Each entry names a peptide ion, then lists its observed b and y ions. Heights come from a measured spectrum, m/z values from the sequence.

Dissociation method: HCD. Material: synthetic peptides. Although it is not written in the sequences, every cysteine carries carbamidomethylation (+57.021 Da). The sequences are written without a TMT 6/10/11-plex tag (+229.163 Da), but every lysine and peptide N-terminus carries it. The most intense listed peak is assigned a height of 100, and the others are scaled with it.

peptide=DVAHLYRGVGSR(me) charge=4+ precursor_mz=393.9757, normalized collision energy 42
189.135 = 19 [y1]
276.167 = 2 [y2]
323.193 = 3 [y6^2]
326.684 = 8 [b4^2]
333.188 = 14 [y3]
345.197 = 100 [b1]
353.533 = 3 [y9^3]
383.226 = 2 [b5^2]
404.725 = 16 [y7^2]
432.257 = 4 [y4]
444.266 = 52 [b2]
461.267 = 32 [y8^2]
489.278 = 22 [y5]
515.303 = 39 [b3]
529.796 = 7 [y9^2]
565.315 = 3 [y10^2]
652.362 = 3 [b4]

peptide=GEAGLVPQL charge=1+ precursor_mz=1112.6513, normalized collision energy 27
357.213 = 5 [y3]
416.234 = 2 [b2]
456.282 = 1 [y4]
487.271 = 3 [b3]
544.293 = 3 [b4]
657.377 = 28 [b5]
756.445 = 100 [b6]
981.557 = 4 [b8]

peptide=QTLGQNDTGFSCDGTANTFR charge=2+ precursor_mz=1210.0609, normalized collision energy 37
175.119 = 16 [y1]
322.187 = 8 [y2]
358.229 = 51 [b1]
423.235 = 6 [y3]
459.276 = 45 [b2]
537.278 = 4 [y4]
572.361 = 24 [b3]
608.315 = 6 [y5]
629.382 = 14 [b4]
709.363 = 2 [y6]
757.441 = 15 [b5]
766.384 = 100 [y7]
871.484 = 7 [b6]
881.411 = 6 [y8]
986.510 = 23 [b7]
1041.442 = 3 [y9]
1087.558 = 5 [b8]
1128.474 = 6 [y10]
1144.580 = 4 [b9]
1275.542 = 3 [y11]
1291.648 = 3 [b10]
1332.564 = 5 [y12]
1433.611 = 13 [y13]

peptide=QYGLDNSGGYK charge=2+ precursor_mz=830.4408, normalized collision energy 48
358.229 = 100 [b1]
376.276 = 31 [y1]
521.292 = 24 [b2]
539.339 = 6 [y2]
578.314 = 25 [b3]
596.361 = 6 [y3]
653.382 = 7 [y4]
691.398 = 4 [b4]
740.414 = 4 [y5]
806.425 = 10 [b5]
854.457 = 3 [y6]
920.468 = 3 [b6]
969.484 = 1 [y7]

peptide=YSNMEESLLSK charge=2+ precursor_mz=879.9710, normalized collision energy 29
376.276 = 67 [y1]
393.234 = 80 [b1]
463.308 = 100 [y2]
480.266 = 30 [b2]
576.392 = 56 [y3]
594.308 = 32 [b3]
689.476 = 23 [y4]
725.349 = 26 [b4]
776.508 = 50 [y5]
854.392 = 46 [b5]
905.551 = 34 [y6]
983.434 = 36 [b6]
1034.593 = 20 [y7]
1070.466 = 20 [b7]
1165.634 = 12 [y8]
1183.550 = 22 [b8]
1279.677 = 13 [y9]
1296.634 = 24 [b9]
1366.708 = 27 [y10]
1383.666 = 8 [b10]

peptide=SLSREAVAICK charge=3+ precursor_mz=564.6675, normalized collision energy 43
268.657 = 6 [y2^2]
317.202 = 21 [b1]
337.213 = 18 [b4^2]
376.276 = 52 [y1]
401.735 = 16 [b5^2]
430.286 = 26 [b2]
437.253 = 18 [b6^2]
486.787 = 21 [b7^2]
517.318 = 22 [b3]
522.306 = 40 [b8^2]
536.306 = 100 [y2]
578.848 = 12 [b9^2]
588.342 = 3 [y8^2]
631.858 = 3 [y9^2]
649.390 = 37 [y3]
658.863 = 6 [b10^2]
673.419 = 2 [b4]
688.400 = 6 [y10^2]
720.428 = 42 [y4]
802.462 = 3 [b5]
819.496 = 11 [y5]
873.499 = 5 [b6]
890.533 = 8 [y6]
972.568 = 10 [b7]
1019.576 = 3 [y7]
1043.605 = 12 [b8]
1156.689 = 4 [b9]

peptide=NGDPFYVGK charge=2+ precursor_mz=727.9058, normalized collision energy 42
344.213 = 19 [b1]
376.276 = 15 [y1]
401.235 = 12 [b2]
433.297 = 40 [y2]
516.262 = 100 [b3]
532.366 = 19 [y3]
613.314 = 4 [b4]
695.429 = 11 [y4]
760.383 = 9 [b5]
842.497 = 3 [y5]
923.446 = 5 [b6]
939.550 = 17 [y6]
1022.514 = 1 [b7]

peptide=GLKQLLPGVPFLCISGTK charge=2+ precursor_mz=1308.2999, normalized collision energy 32
287.192 = 2 [b1]
376.276 = 18 [y1]
400.276 = 3 [b2]
477.323 = 6 [y2]
534.345 = 12 [y3]
621.377 = 18 [y4]
682.955 = 7 [b9^2]
734.461 = 6 [y5]
757.534 = 10 [b3]
861.558 = 2 [b12^2]
885.592 = 18 [b4]
894.492 = 12 [y6]
941.573 = 2 [b13^2]
998.676 = 39 [b5]
1007.576 = 5 [y7]
1041.631 = 2 [b15^2]
1108.666 = 3 [y16^2]
1111.760 = 100 [b6]
1120.666 = 1 [b17^2]
1165.208 = 2 [y17^2]
1251.697 = 56 [y9]
1350.765 = 3 [y10]
1364.903 = 40 [b9]
1407.787 = 4 [y11]
1504.839 = 58 [y12]
1609.024 = 2 [b11]
1617.924 = 7 [y13]
1722.108 = 2 [b12]
1731.008 = 3 [y14]

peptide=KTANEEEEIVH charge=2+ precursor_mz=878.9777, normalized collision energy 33
156.077 = 47 [y1]
255.145 = 21 [y2]
368.229 = 4 [y3]
497.272 = 1 [y4]
501.803 = 2 [b5^2]
566.324 = 5 [b6^2]
587.428 = 4 [b1]
626.314 = 1 [y5]
630.845 = 13 [b7^2]
688.476 = 1 [b2]
695.367 = 100 [b8^2]
751.909 = 66 [b9^2]
759.513 = 2 [b3]
801.443 = 31 [b10^2]
873.556 = 2 [b4]
1002.598 = 3 [b5]
1131.641 = 3 [b6]
1260.684 = 4 [b7]
1389.726 = 14 [b8]
1502.810 = 12 [b9]
1601.879 = 9 [b10]

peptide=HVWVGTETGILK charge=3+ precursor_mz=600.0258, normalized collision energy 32
245.184 = 1 [y2^2]
326.692 = 16 [b3^2]
367.229 = 10 [b1]
376.226 = 13 [b4^2]
376.276 = 67 [y1]
404.737 = 16 [b5^2]
455.261 = 6 [b6^2]
466.298 = 29 [b2]
489.360 = 100 [y2]
519.782 = 10 [b7^2]
570.306 = 3 [b8^2]
598.817 = 8 [b9^2]
602.444 = 20 [y3]
652.377 = 30 [b3]
659.465 = 43 [y4]
751.445 = 20 [b4]
760.513 = 25 [y5]
808.467 = 10 [b5]
889.556 = 7 [y6]
909.514 = 5 [b6]
1038.557 = 5 [b7]
1047.625 = 5 [y8]
1196.626 = 4 [b9]